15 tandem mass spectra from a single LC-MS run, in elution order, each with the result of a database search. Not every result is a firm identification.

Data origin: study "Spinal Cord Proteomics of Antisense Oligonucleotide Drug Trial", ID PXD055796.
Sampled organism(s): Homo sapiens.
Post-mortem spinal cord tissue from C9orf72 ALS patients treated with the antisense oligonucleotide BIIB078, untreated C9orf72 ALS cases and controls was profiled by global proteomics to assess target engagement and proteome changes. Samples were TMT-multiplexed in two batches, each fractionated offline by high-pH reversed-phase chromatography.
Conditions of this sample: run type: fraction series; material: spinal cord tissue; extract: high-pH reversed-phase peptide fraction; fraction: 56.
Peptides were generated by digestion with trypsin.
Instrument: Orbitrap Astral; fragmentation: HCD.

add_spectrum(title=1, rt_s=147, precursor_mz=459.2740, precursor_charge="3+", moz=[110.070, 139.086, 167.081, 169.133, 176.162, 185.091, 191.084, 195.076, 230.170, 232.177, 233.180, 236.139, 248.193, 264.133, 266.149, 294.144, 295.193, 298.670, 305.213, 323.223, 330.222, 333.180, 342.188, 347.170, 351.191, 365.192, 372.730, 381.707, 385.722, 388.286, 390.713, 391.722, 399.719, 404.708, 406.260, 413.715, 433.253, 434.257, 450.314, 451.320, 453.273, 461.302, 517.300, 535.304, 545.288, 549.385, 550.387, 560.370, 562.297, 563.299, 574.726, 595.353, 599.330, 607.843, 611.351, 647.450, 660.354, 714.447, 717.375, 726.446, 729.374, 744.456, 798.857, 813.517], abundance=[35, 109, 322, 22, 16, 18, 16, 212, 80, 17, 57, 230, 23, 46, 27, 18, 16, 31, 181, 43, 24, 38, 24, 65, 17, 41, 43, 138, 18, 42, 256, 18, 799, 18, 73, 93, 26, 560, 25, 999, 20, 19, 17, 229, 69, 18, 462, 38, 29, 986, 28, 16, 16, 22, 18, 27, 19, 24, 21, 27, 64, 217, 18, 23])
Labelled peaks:
| m/z | ion |
|---|---|
| 451.320 | y1 +K(tmtpro) |
| 550.387 | y2 +V |
| 813.517 | y5 +PS(-h2o)P |
| 434.257 | b1 +(tmtpro)-E |
| 563.299 | b2 +E |
| 660.354 | b3 +P |
| 729.374 | b4 +S(-h2o) |
| 545.288 | b2-H2O |
| 406.260 | a1 |
| 535.304 | a2 |
| 453.273 | parent-H2O^3 |
| 139.086 | int. PS(-h2o)-CO |
| 167.081 | int. PS(-h2o) |
| 264.133 | int. PS(-h2o)P |
| 266.149 | int. S(-h2o)PV |
| 305.213 | whole tag |
Putative peptide: (tmtpro)-EEPS(-h2o)PVK(tmtpro) (highly likely)
Elemental formula: C50[13C]14H104N10[15N]4O18; Precursor mass error: -0.2 ppm; Order not fixed by the main ion series: none

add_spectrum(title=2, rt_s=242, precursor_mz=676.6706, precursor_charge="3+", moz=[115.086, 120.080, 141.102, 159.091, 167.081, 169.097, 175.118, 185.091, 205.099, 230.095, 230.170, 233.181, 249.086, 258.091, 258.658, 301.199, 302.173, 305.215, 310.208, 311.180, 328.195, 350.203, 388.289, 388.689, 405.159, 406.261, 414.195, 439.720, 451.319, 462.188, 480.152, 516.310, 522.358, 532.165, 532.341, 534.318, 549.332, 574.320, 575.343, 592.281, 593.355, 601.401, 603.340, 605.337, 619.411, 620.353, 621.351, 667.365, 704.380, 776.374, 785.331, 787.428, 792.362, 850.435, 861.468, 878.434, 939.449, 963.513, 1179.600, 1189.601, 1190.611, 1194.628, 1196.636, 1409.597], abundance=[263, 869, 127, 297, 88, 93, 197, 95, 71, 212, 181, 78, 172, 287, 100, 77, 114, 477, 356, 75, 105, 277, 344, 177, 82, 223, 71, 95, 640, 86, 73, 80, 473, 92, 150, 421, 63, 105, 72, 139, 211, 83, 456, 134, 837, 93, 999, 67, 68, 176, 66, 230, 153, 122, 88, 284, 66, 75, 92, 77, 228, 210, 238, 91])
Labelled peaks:
| m/z | ion |
|---|---|
| 451.319 | y1 +K(tmtpro) |
| 522.358 | y2 +A |
| 619.411 | y3 +P |
| 310.208 | y3^2 |
| 406.261 | b1 +(tmtpro)-T |
| 534.318 | b2 +Q |
| 621.351 | b3 +S |
| 878.434 | b5 +PC(cam) |
| 1409.597 | b10 |
| 601.401 | y3-H2O |
| 516.310 | b2-H2O |
| 603.340 | b3-H2O |
| 593.355 | a3 |
| 850.435 | a5 |
| 141.102 | int. PA-CO |
| 167.081 | int. SP-H2O |
| 169.097 | int. PA |
| 185.091 | int. SP |
| 205.099 | int. FG |
| 230.095 | int. PC(cam)-CO |
| 258.091 | int. PC(cam) |
| 405.159 | int. PC(cam)F |
| 120.080 | imm(F) |
| 305.215 | whole tag |
Putative peptide: (tmtpro)-TQSPC(cam)FGD(-h2o)DDPAK(tmtpro) (less likely); else (tmtpro)-TQSPC(cam)FGDD(-h2o)DPAK(tmtpro) (less likely); else (tmtpro)-TQSPC(cam)FGDDD(-h2o)PAK(tmtpro) (less likely)
Too few site-determining ions to place the modification firmly.

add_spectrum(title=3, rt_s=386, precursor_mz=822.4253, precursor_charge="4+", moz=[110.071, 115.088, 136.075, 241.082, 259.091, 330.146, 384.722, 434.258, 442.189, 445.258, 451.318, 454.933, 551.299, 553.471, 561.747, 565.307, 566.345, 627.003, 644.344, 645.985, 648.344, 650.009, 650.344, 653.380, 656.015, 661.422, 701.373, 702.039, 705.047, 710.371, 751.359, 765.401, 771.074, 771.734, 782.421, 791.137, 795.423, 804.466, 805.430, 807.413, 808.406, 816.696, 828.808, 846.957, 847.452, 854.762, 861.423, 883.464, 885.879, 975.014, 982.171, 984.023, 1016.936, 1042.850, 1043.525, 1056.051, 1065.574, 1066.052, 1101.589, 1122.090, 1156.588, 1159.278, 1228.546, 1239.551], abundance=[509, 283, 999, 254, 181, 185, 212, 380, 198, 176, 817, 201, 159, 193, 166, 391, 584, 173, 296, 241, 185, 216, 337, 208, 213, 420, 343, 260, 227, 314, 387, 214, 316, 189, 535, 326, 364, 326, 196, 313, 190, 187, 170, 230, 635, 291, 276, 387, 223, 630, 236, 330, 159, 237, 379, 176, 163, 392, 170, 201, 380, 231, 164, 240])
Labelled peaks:
| m/z | ion |
|---|---|
| 451.318 | y1 +K(tmtpro) |
| 566.345 | y2 +D |
| 653.380 | y3 +S |
| 782.421 | y4 +E |
| 883.464 | y5 +T |
| 1156.588 | y7 +LC(cam) |
| 846.957 | b9^2 |
| 627.003 | b11^3 +VS |
| 656.015 | b12^3 +S |
| 710.371 | b13^3 +Y |
| 765.401 | y4-NH3 |
| 975.014 | b12-NH3^2 |
| 1056.051 | b13-H2O^2 |
| 136.075 | imm(Y) |
| 847.452 | b9^2+i |
Putative peptide: (tmtpro)-REPK(tmtpro)EEAEDVSSYLC(cam)TESDK(tmtpro) selected as M+2 (highly likely)
Elemental formula: C121[13C]21H229N29[15N]6O50S; Order not fixed by the main ion series: R1-D9, V10-S11, L14-C15

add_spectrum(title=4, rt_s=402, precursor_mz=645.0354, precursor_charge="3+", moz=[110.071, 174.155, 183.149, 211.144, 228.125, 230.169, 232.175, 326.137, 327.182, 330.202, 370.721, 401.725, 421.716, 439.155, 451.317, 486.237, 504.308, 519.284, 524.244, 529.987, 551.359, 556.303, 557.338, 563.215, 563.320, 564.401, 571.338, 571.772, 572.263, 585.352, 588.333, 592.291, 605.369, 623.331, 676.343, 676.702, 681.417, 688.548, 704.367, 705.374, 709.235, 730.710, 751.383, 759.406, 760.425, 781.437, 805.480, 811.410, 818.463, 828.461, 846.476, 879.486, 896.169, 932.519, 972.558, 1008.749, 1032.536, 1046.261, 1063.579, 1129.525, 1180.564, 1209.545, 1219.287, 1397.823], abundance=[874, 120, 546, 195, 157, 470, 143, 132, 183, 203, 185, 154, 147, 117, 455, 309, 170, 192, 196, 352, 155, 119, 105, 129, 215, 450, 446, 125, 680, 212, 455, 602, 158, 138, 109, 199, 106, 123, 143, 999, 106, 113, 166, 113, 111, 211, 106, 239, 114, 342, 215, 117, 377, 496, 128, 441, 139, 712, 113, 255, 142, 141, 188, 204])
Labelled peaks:
| m/z | ion |
|---|---|
| 451.317 | y1 +K(tmtpro) |
| 564.401 | y2 +L |
| 592.291 | b3 +(tmtpro)-DGN(deam) |
| 705.374 | b4 +L |
| 421.716 | b5^2 +H |
| 486.237 | b6^2 +E |
| 572.263 | b8^2 +GD |
| 676.343 | b10-H2O^2 |
| 439.155 | int. HEGD |
| 110.071 | imm(H) |
Putative peptide: (tmtpro)-DGN(deam)LHEGDIILK(tmtpro) (highly likely)
Elemental formula: C73[13C]14H143N17[15N]4O27; Precursor mass error: +1.6 ppm; Order not fixed by the main ion series: D1-N3, G7-D8

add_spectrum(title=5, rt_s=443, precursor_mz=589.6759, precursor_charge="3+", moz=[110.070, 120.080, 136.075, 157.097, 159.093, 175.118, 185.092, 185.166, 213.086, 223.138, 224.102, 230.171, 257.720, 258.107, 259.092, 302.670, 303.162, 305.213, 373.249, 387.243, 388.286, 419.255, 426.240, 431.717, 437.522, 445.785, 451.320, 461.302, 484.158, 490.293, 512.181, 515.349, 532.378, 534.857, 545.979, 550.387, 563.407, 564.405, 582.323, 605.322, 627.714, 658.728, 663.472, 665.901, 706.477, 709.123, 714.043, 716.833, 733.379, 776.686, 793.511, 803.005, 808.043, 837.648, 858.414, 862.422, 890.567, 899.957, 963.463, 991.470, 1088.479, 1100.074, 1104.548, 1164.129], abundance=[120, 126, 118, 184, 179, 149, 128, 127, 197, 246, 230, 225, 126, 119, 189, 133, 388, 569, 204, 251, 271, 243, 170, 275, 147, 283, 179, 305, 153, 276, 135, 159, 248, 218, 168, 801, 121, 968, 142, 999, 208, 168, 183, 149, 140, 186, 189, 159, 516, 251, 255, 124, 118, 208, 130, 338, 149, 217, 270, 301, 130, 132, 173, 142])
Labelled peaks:
| m/z | ion |
|---|---|
| 564.405 | y2 +K(tmtpro)I |
| 663.472 | y3 +V |
| 419.255 | b1 +(tmtpro)-N |
| 490.293 | b2 +A |
| 605.322 | b3 +D |
| 733.379 | b4 +Q |
| 862.422 | b5 +E |
| 991.470 | b6 +E |
| 1104.548 | b7 +L |
| 963.463 | a6 |
| 305.213 | whole tag |
Putative peptide: (tmtpro)-NADQEELVK(tmtpro)I (almost certain)
Elemental formula: C65[13C]14H133N15[15N]4O25; Precursor mass error: -0.7 ppm; Order not fixed by the main ion series: K9-I10

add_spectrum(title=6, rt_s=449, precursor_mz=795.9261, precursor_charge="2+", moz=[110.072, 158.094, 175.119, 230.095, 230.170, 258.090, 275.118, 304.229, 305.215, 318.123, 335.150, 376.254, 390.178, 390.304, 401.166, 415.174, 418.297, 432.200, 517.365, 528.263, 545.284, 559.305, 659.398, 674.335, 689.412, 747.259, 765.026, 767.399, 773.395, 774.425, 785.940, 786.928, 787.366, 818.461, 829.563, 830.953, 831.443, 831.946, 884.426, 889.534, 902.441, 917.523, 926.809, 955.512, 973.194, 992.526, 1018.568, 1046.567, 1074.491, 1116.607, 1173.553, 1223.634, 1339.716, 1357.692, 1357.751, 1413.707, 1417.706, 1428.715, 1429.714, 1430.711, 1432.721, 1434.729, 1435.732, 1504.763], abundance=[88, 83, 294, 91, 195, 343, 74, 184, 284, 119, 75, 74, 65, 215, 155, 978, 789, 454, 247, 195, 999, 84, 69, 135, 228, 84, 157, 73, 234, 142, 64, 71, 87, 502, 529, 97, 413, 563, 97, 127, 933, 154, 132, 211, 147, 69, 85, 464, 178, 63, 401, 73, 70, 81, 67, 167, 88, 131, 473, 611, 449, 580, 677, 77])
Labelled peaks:
| m/z | ion |
|---|---|
| 175.119 | y1 +R |
| 335.150 | y2 +C(cam) |
| 432.200 | y3 +P |
| 545.284 | y4 +L |
| 674.335 | y5 +E |
| 773.395 | y6 +V |
| 902.441 | y7 +E |
| 1074.491 | y9 +GD |
| 1173.553 | y10 +V |
| 418.297 | b1 +(tmtpro)-L |
| 517.365 | b2 +V |
| 689.412 | b4 +GD |
| 818.461 | b5 +E |
| 917.523 | b6 +V |
| 1046.567 | b7 +E |
| 158.094 | y1-NH3 |
| 318.123 | y2-NH3 |
| 415.174 | y3-NH3 |
| 528.263 | y4-NH3 |
| 884.426 | y7-H2O |
| 390.304 | a1 |
| 889.534 | a6 |
| 1018.568 | a7 |
| 786.928 | parent-H2O^2 |
| 230.095 | int. PC(cam)-CO |
| 258.090 | int. PC(cam) |
| 401.166 | int. VGDE |
| 305.215 | whole tag |
Putative peptide: (tmtpro)-LVGDEVELPC(cam)R (almost certain)
Elemental formula: C62[13C]7H116N16[15N]2O22S; Precursor mass error: -2.0 ppm; Order not fixed by the main ion series: G3-D4

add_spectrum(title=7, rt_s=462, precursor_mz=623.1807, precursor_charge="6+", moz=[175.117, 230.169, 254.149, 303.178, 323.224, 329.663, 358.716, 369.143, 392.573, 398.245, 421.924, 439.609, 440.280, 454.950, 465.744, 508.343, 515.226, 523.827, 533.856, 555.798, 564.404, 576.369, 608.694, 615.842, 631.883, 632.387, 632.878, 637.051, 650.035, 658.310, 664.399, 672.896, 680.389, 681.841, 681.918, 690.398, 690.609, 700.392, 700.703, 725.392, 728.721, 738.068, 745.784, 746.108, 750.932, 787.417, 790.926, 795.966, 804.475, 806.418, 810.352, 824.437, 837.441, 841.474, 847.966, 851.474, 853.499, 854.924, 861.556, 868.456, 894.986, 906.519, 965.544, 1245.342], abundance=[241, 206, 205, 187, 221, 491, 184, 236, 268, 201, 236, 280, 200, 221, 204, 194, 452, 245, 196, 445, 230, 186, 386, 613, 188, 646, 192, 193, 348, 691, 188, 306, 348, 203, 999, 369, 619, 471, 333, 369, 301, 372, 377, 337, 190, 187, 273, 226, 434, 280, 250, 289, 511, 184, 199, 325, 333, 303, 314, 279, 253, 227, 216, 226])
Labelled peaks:
| m/z | ion |
|---|---|
| 175.117 | y1 +R |
| 303.178 | y2 +Q |
| 658.310 | y5 +PEE |
| 329.663 | y5^2 |
| 868.456 | y7 +PL |
| 837.441 | y11^2 |
| 632.387 | b6^2 |
| 681.918 | b7^2 +V |
| 795.966 | b9^2 +VE |
| 523.827 | b4-H2O^2 |
| 851.474 | b10-H2O^2 |
| 965.544 | b12-NH3^2 |
Putative peptide: (tmtpro)-K(tmtpro)EPTQAVVEEQVLDK(tmtpro)EEPLPEEQR selected as M+1 (highly likely)
Elemental formula: C145[13C]21H273N35[15N]6O54; Order not fixed by the main ion series: K1-A6, V8-E9, E10-L13, D14-E17, P18-L19, P20-E22

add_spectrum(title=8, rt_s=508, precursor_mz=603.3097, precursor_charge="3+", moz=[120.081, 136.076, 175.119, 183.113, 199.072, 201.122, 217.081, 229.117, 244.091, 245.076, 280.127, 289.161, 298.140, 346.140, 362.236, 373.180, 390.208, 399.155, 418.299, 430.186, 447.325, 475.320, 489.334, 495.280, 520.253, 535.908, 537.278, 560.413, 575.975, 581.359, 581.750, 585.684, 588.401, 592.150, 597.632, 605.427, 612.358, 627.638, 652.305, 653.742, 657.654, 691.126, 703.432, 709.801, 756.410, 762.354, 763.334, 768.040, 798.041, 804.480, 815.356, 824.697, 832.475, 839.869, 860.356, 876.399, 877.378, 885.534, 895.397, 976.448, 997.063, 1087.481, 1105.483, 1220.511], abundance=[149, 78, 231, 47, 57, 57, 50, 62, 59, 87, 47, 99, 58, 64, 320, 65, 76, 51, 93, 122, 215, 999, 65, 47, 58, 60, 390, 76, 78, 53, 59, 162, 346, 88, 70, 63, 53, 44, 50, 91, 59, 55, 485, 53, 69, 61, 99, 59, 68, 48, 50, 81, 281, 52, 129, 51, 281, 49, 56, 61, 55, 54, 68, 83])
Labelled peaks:
| m/z | ion |
|---|---|
| 175.119 | y1 +R |
| 289.161 | y2 +N |
| 390.208 | y3 +T |
| 537.278 | y4 +F |
| 652.305 | y5 +D |
| 877.378 | y7 +N(-nh3)Q |
| 976.448 | y8 +V |
| 1105.483 | y9 +E |
| 1220.511 | y10 +D |
| 362.236 | b1 +(tmtpro)-G |
| 475.320 | b2 +L |
| 588.401 | b3 +I |
| 703.432 | b4 +D |
| 832.475 | b5 +E |
| 373.180 | y3-NH3 |
| 520.253 | y4-NH3 |
| 762.354 | y6-H2O |
| 763.334 | y6-NH3 |
| 860.356 | y7-NH3 |
| 430.186 | y7-H2O^2 |
| 1087.481 | y9-H2O |
| 447.325 | a2 |
| 560.413 | a3 |
| 804.480 | a5 |
| 597.632 | parent-NH3^3 |
| 201.122 | int. ID-CO |
| 217.081 | int. DE-CO |
| 229.117 | int. ID |
| 244.091 | int. QD |
| 245.076 | int. DE |
| 120.081 | imm(F) |
Putative peptide: (tmtpro)-GLIDEVN(-nh3)QDFTNR (more likely than not); else (tmtpro)-GLIDEVNQ(-nh3)DFTNR (less likely)
Too few site-determining ions to place the modification firmly.

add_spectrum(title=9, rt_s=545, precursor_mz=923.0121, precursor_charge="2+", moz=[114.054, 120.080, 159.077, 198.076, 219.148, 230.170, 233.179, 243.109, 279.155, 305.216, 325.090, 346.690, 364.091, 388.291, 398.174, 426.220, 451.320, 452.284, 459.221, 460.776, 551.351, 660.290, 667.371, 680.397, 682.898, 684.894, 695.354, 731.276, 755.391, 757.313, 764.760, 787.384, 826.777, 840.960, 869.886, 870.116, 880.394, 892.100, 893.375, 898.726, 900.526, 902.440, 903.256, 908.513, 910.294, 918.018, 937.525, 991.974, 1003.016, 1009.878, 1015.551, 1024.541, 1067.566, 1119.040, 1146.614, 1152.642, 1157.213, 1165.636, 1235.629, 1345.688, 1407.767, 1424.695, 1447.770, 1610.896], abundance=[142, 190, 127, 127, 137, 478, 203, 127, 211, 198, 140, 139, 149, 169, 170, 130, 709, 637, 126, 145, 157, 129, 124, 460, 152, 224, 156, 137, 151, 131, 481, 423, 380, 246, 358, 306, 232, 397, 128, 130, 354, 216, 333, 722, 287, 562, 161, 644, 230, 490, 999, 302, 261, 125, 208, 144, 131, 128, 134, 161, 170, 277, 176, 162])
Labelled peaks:
| m/z | ion |
|---|---|
| 451.320 | y1 +K(tmtpro) |
| 937.525 | y5 |
| 1165.636 | y7 +LD |
| 452.284 | b1 +(tmtpro)-F |
| 551.351 | b2 +V |
| 680.397 | b3 +E |
| 908.513 | b5 +LD |
| 120.080 | imm(F) |
| 305.216 | whole tag |
Putative peptide: (tmtpro)-FVELDEEEVK(tmtpro) (almost certain)
Elemental formula: C71[13C]14H135N13[15N]4O27; Precursor mass error: +1.7 ppm; Order not fixed by the main ion series: L4-D5, E6-V9

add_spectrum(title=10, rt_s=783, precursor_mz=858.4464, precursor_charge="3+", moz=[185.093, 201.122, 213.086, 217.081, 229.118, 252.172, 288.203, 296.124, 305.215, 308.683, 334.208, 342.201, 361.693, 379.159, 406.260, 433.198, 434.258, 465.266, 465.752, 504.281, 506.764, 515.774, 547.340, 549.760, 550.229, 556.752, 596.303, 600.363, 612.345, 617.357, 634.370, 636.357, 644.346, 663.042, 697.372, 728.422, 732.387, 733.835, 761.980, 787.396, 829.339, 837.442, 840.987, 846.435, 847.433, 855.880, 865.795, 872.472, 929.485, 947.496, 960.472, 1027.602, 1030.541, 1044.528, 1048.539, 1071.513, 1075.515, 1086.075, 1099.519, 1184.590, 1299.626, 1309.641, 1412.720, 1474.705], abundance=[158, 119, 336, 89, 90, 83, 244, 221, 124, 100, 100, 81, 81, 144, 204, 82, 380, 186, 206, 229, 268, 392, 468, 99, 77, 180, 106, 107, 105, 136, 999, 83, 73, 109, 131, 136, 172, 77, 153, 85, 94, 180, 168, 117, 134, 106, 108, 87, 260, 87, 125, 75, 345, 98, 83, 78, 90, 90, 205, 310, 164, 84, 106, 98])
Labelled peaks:
| m/z | ion |
|---|---|
| 288.203 | y2 +LR |
| 504.281 | y4 +SE |
| 617.357 | y5 +I |
| 732.387 | y6 +D |
| 846.435 | y7 +N |
| 960.472 | y8 +N |
| 1071.513 | y9 +Q(-nh3) |
| 1184.590 | y10 +L |
| 1299.626 | y11 +D |
| 1412.720 | y12 +L |
| 434.258 | b1 +(tmtpro)-E |
| 547.340 | b2 +I |
| 634.370 | b3 +S |
| 947.496 | b6 +PDT |
| 1048.539 | b7 +T |
| 929.485 | b6-H2O |
| 1030.541 | b7-H2O |
| 406.260 | a1 |
| 185.093 | int. SP |
| 201.122 | int. IS |
| 213.086 | int. PD |
| 217.081 | int. DT |
| 229.118 | int. LD |
| 342.201 | int. LLD |
| 305.215 | whole tag |
Putative peptide: (tmtpro)-EISPDTTLLDLQ(-nh3)NNDISELR (more likely than not)

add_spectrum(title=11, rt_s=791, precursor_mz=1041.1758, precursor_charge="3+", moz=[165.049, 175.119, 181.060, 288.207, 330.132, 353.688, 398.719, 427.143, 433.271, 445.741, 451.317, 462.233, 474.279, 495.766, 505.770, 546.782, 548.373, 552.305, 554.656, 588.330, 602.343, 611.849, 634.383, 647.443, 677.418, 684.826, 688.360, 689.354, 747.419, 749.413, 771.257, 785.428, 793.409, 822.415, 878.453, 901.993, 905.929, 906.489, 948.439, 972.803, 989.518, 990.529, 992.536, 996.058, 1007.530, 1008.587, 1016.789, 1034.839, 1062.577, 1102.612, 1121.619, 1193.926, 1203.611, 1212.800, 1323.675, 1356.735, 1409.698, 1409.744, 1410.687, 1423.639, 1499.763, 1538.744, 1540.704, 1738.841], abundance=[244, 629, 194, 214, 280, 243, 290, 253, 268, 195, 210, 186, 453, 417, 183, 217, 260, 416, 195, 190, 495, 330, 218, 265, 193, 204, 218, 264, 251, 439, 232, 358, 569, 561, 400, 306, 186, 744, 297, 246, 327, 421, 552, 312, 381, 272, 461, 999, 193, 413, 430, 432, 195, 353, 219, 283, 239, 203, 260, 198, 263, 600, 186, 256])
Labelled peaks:
| m/z | ion |
|---|---|
| 175.119 | y1 +R |
| 288.207 | y2 +L |
| 474.279 | y3 +W |
| 602.343 | y4 +Q |
| 749.413 | y5 +F |
| 878.453 | y6 +E |
| 433.271 | b1 +(tmtpro)-Q |
| 793.409 | b5 |
| 906.489 | b6 +L |
| 1007.530 | b7 +T |
| 688.360 | b4-H2O |
| 689.354 | b4-NH3 |
| 989.518 | b7-H2O |
| 1102.612 | b8-H2O |
| 330.132 | int. EAE |
| 990.529 | b7-H2O+i |
Putative peptide: (tmtpro)-QEGSSLTLTC(cam)EAESSQDLEFQWLR selected as M+3 (highly likely)
Elemental formula: C127[13C]7H209N33[15N]2O48S; Order not fixed by the main ion series: E2-S5, L8-L18

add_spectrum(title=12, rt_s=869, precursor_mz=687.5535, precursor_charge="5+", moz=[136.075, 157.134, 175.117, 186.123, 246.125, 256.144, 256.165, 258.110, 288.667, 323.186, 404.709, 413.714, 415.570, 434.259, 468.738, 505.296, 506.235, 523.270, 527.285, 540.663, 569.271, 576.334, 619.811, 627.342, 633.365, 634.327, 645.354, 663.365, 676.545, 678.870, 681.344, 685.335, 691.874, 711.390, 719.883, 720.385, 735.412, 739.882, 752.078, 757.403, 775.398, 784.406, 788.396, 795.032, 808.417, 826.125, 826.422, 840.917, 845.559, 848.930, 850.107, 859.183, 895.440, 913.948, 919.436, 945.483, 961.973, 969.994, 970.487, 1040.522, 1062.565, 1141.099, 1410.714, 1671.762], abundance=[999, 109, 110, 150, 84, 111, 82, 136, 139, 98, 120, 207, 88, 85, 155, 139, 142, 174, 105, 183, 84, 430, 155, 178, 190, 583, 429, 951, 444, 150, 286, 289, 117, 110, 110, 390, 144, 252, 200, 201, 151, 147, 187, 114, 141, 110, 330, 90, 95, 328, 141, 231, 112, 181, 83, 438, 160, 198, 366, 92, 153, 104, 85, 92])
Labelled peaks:
| m/z | ion |
|---|---|
| 175.117 | y1 +R |
| 506.235 | y4 +EMA |
| 527.285 | y6^2 +K(tmtpro)D |
| 627.342 | y8^2 +SL |
| 719.883 | y10^2 +GQ |
| 784.406 | y11^2 +E |
| 523.270 | y11^3 |
| 848.930 | y12^2 +E |
| 969.994 | y14^2 +LE |
| 434.259 | b1 +(tmtpro)-E |
| 505.296 | b2 +A |
| 576.334 | b3 +A |
| 663.365 | b4 +S |
| 826.422 | b5 +Y |
| 775.398 | y11-H2O^2 |
| 645.354 | b4-H2O |
| 808.417 | b5-H2O |
| 739.882 | b11-NH3^2 |
| 859.183 | parent^4 |
| 256.165 | int. ALA |
| 258.110 | int. QE |
| 136.075 | imm(Y) |
| 970.487 | y14^2+i |
Putative peptide: (tmtpro)-EAASYQEALAR(cit)LEEEGQSLK(tmtpro)DEMAR (highly likely)
Elemental formula: C133[13C]14H239N35[15N]4O52S; Precursor mass error: -0.5 ppm; Order not fixed by the main ion series: Q6-R11, L12-E13, G16-Q17, S18-L19, K20-D21, E22-A24

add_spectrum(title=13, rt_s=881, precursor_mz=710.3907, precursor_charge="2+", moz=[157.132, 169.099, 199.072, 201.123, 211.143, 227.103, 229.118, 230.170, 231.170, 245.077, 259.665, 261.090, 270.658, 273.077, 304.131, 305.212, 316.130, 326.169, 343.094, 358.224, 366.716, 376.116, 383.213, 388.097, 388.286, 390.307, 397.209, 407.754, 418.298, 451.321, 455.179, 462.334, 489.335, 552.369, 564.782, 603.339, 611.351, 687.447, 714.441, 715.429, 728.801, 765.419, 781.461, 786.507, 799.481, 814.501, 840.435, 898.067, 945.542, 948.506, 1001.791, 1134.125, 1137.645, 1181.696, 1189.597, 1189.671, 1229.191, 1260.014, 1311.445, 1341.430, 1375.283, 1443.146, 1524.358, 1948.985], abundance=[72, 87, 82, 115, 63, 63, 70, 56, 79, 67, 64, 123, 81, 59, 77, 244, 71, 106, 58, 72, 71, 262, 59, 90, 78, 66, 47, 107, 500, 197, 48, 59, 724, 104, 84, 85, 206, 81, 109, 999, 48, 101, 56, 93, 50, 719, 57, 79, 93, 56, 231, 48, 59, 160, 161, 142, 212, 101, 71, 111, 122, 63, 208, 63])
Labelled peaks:
| m/z | ion |
|---|---|
| 231.170 | y2 +LV |
| 418.298 | b1 +(tmtpro)-L |
| 489.335 | b2 +A |
| 715.429 | b4 +PE |
| 814.501 | b5 +V |
| 945.542 | b6 +M |
| 1189.597 | b8 +ED |
| 390.307 | a1 |
| 786.507 | a5 |
| 326.169 | int. PEV |
| 376.116 | int. MED |
| 397.209 | int. APEV |
| 305.212 | whole tag |
Putative peptide: (tmtpro)-LAPEVMEDLV (almost certain)
Elemental formula: C57[13C]7H107N11[15N]2O20S; Precursor mass error: +1.2 ppm; Order not fixed by the main ion series: P3-E4, E7-D8, L9-V10

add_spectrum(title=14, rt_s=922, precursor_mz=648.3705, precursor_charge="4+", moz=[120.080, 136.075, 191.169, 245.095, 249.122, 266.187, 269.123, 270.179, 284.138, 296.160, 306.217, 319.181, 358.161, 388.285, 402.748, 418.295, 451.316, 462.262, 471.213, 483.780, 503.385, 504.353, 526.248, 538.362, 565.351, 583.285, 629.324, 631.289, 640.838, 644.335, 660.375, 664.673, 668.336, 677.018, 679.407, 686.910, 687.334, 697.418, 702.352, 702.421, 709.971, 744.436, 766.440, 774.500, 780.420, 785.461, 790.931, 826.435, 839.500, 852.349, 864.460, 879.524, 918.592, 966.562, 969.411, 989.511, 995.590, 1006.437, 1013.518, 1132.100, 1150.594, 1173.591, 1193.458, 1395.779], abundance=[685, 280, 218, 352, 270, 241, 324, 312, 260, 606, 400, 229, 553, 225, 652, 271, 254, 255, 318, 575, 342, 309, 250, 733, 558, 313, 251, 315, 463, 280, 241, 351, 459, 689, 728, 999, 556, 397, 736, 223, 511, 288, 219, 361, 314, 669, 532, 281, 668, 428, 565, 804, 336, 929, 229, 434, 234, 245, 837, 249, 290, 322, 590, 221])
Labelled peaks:
| m/z | ion |
|---|---|
| 451.316 | y1 +K(tmtpro) |
| 538.362 | y2 +S |
| 839.500 | y5 +GML |
| 995.590 | y7 +GV |
| 418.295 | b1 +(tmtpro)-L |
| 679.407 | b3 +NF |
| 766.440 | b4 +S |
| 879.524 | b5 +I |
| 966.562 | b6 +S |
| 504.353 | a2 |
| 296.160 | int. PPT |
| 629.324 | int. PPTFVS |
| 120.080 | imm(F) |
Putative peptide: (tmtpro)-LNFSISPPTFVSGVGMLSK(tmtpro) selected as M+1 (almost certain)
Elemental formula: C107[13C]14H195N23[15N]4O32S; Order not fixed by the main ion series: N2-F3, P7-S12, G13-V14, G15-L17

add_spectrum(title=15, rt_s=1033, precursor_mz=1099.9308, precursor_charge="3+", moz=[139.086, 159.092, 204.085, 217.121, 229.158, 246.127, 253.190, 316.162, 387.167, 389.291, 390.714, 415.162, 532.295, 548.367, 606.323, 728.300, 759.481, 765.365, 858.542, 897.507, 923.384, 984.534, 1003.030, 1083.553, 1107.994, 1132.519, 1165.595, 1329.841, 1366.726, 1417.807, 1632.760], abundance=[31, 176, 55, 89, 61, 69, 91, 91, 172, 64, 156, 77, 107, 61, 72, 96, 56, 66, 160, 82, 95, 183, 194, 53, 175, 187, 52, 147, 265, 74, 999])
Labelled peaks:
| m/z | ion |
|---|---|
| 548.367 | y2 +PK(tmtpro) |
| 759.481 | y4 +PN |
| 858.542 | y5 +V |
| 1417.807 | y10 |
| 897.507 | b6 |
| 984.534 | b7 +S |
| 1366.726 | b10 +PWV |
| 415.162 | int. PMDA |
| 159.092 | imm(W) |
Putative peptide: (tmtpro)-SFGTTVSPWVVPMDALMPFAVPNPK(tmtpro) selected as M+1 (highly likely)
Elemental formula: C142[13C]14H240N30[15N]4O39S2; Order not fixed by the main ion series: S1-V6, P8-V10, V11-A15, L16-A20, P22-N23, P24-K25